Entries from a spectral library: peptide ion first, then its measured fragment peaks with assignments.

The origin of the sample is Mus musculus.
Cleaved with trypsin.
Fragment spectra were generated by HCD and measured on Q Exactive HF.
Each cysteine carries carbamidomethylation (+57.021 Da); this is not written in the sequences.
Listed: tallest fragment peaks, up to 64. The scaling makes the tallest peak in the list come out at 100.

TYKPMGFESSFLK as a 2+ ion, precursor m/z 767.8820
(120.081,10) [imm F]
(129.102,100) [y1-18]
(129.113,3)
(130.086,8) [y1-17]
(136.075,7) [imm Y]
(147.112,13) [y1]
(173.128,20)
(175.118,6)
(183.148,4)
(201.122,7)
(211.143,4)
(217.135,4)
(223.521,2)
(223.541,2)
(234.145,10)
(237.122,30) [a2]
(240.133,2)
(245.129,5)
(251.148,4)
(254.148,2)
(255.108,2)
(258.144,2)
(260.195,2) [y2]
(265.116,5) [b2]
(272.161,2)
(292.165,7)
(296.158,2)
(304.976,2)
(314.168,7)
(325.185,2)
(328.167,2)
(343.195,3)
(346.175,3)
(347.227,4)
(352.198,2)
(355.196,2)
(357.247,13)
(361.152,2)
(399.160,2)
(405.192,2)
(433.186,2) [internal PMGF]
(460.310,2)
(494.295,2) [y4]
(562.224,2)
(581.330,2) [y5]
(596.322,5)
(635.836,2) [y11^2]
(710.372,2) [y6]
(731.462,3)
(827.458,12)
(879.498,5)
(880.490,2)
(914.457,8) [y8]
(915.435,2)
(919.522,5)
(940.543,2)
(983.507,16)
(1006.562,2)
(1045.502,3) [y9]
(1063.583,5)
(1064.576,6)
(1077.594,2)
(1124.530,2) [y10-18]
(1142.549,36) [y10]
Estimated confidence: 0.99

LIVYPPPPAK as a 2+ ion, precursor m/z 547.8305
(120.080,54)
(129.102,100) [y1-18]
(130.065,8)
(130.086,20) [y1-17]
(136.075,68) [imm Y]
(143.081,8)
(143.118,7)
(147.112,32) [y1]
(155.081,7)
(157.133,26)
(158.091,10)
(159.091,9)
(169.133,89)
(173.127,10)
(175.119,75)
(183.148,10)
(185.128,49)
(185.164,35)
(197.127,51)
(199.180,99) [a2]
(200.101,8)
(201.123,7) [y2-17]
(207.113,7)
(213.158,6)
(217.135,7)
(223.500,8)
(227.175,76) [b2]
(235.145,7)
(249.157,23)
(263.139,6)
(264.132,7)
(270.179,10)
(271.139,27)
(278.151,11)
(284.161,7)
(289.129,8)
(292.130,7)
(296.196,8)
(298.658,11)
(303.682,11) [y6^2]
(304.968,7)
(307.142,11)
(315.200,6) [y3]
(326.241,11) [b3]
(333.192,6)
(335.175,6)
(387.199,7)
(388.185,8)
(412.255,44) [y4]
(421.183,20)
(459.263,21)
(478.263,7)
(509.311,46) [y5]
(529.295,7)
(530.265,8)
(606.358,82) [y6]
(671.339,57)
(685.295,9)
(769.424,10) [y7]
(798.376,9)
(799.423,6)
(870.405,11)
(882.395,19)
(897.436,11)
Estimated confidence: 0.99

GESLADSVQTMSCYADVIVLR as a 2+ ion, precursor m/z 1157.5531
(132.840,3)
(159.076,4) [a2]
(173.128,19) [internal SL-28]
(175.118,39) [y1]
(187.071,25) [b2]
(201.123,18) [internal SL]
(209.091,3)
(228.133,4) [internal VQ]
(230.112,6) [internal QT]
(237.123,5)
(246.125,7)
(254.148,7) [internal SLA-18]
(256.092,36) [b3-18]
(258.108,7)
(272.159,7) [internal SLA]
(274.102,52) [b3]
(284.123,7)
(288.202,23) [y2]
(300.153,8) [internal LAD]
(304.969,8)
(324.154,6)
(341.180,12)
(355.159,11)
(359.191,9) [a4]
(369.175,27) [b4-18]
(387.186,29) [b4]
(387.270,39) [y3]
(395.189,4)
(412.219,4)
(430.225,8) [a5]
(438.197,9)
(440.209,4) [b5-18]
(441.231,4)
(456.206,10)
(458.222,11) [b5]
(500.353,29) [y4]
(520.237,9)
(537.255,9)
(538.250,7)
(555.250,7)
(573.249,8) [b6]
(599.422,58) [y5]
(624.265,6)
(642.267,11) [b7-18]
(660.279,11) [b7]
(714.443,16) [y6]
(723.320,3)
(741.338,9) [b8-18]
(759.350,10) [b8]
(785.487,20) [y7]
(948.548,21) [y8]
(1108.581,29) [y9]
(1195.608,90) [y10]
(1326.651,63) [y11]
(1427.696,86) [y12]
(1537.753,13) [y13-18]
(1538.737,28) [y13-17]
(1540.709,6)
(1555.756,100) [y13]
(1654.821,28) [y14]
(1741.851,31) [y15]
(1856.899,27)
(1857.874,24)
(1927.915,16) [y17]
Estimated confidence: 0.99

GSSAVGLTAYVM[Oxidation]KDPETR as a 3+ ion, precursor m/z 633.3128
(120.081,28)
(129.102,63)
(130.086,18)
(136.075,33) [imm Y]
(143.118,16)
(145.060,9) [b2]
(147.112,22)
(157.133,11)
(159.076,12)
(169.133,14)
(171.112,10)
(175.119,17) [y1]
(185.127,6)
(187.144,12)
(196.071,29)
(197.127,13)
(214.082,28) [b3-18]
(223.155,24)
(226.118,8)
(228.133,10) [internal AVG]
(235.144,6)
(240.097,6)
(240.133,12) [internal SAV-18]
(244.128,6)
(251.149,27)
(254.148,14) [internal GLT-18]
(257.123,8)
(258.145,7) [internal SAV]
(261.155,14)
(267.107,10)
(272.159,11) [internal GLT]
(275.136,6) [a4]
(276.166,31) [y2]
(285.118,28) [b4-18]
(303.128,14) [b4]
(310.175,15)
(325.187,9)
(336.153,6) [internal TAY]
(343.196,7) [internal GLTA]
(502.260,100) [y4]
(615.345,7)
(617.287,9) [y5]
(663.818,9) [y11^2]
(682.394,7)
(716.876,9) [y13-64^2]
(745.379,13) [y6]
(748.870,10) [y13^2]
(795.472,7)
(828.421,20) [y7-64]
(854.445,8)
(857.402,7)
(892.412,19) [y7]
(927.487,17) [y8-64]
(991.485,12) [y8]
(995.474,8)
(1008.493,8)
(1014.485,7)
(1069.545,10)
(1090.539,10)
(1137.535,6)
(1154.550,6) [y9]
(1155.542,7)
(1161.584,6) [y10-64]
(1225.582,6) [y10]
Estimated confidence: 0.99

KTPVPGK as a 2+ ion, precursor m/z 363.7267
(120.081,2)
(129.093,1)
(129.102,72) [y1-18]
(130.086,7) [y1-17]
(147.112,12) [y1]
(151.086,6)
(155.081,3) [internal PG]
(167.118,1)
(168.113,1)
(169.097,1)
(169.133,6) [internal PV-28]
(173.092,4)
(175.118,2)
(185.128,5)
(186.123,4) [y2-18]
(197.127,5) [internal PV]
(199.107,1) [internal TP]
(204.134,16) [y2]
(209.091,1)
(212.139,3) [b2-18]
(222.700,3)
(226.154,1)
(230.150,3) [b2]
(244.164,4)
(249.157,3) [y5^2]
(251.047,1)
(268.953,2)
(280.165,1) [internal TPV-18]
(283.175,7) [y3-18]
(297.064,2)
(298.175,1) [internal TPV]
(301.186,100) [y3]
(400.255,3) [y4]
(497.306,9) [y5]
(598.351,3) [y6]
Estimated confidence: 0.99